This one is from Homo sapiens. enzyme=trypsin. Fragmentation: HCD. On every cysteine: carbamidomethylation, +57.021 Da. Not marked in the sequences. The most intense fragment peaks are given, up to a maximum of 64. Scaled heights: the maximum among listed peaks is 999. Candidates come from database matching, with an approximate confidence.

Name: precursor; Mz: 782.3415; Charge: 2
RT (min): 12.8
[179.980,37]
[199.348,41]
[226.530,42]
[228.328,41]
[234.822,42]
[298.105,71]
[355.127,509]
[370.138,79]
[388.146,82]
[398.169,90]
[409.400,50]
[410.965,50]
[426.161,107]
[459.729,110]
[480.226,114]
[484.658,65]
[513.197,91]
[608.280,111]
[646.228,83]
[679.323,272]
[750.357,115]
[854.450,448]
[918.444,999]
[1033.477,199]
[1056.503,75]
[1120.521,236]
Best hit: EEGGASDPAAAQGM[+15.9949]TR
Confidence: probable, 90%
Lower-ranked matches: none
Chemical formula: C60H98N20O27S | Calculated mass: 1562.6631 Da | Precursor error: +3.4 ppm | Share of listed intensity explained: 83% | Protein: Complexin-4 (CPLX4, Q7Z7G2) | Protein positions: 27-42 | Taxon: Homo sapiens | Neutral mass: 1562.668 Da | Order taken from the database: E1-A5, P8-A9, G13-R16
Marked peaks:
y4	480.226
y5	608.280
y6	679.323
y7	750.357
y9	918.444
y9++	459.729
y10	1033.477
y11	1120.521
b7	646.228
y9-CH4SO	854.450
b3-H2O	298.105
b4-H2O	355.127
b5-H2O	426.161
b6-H2O	513.197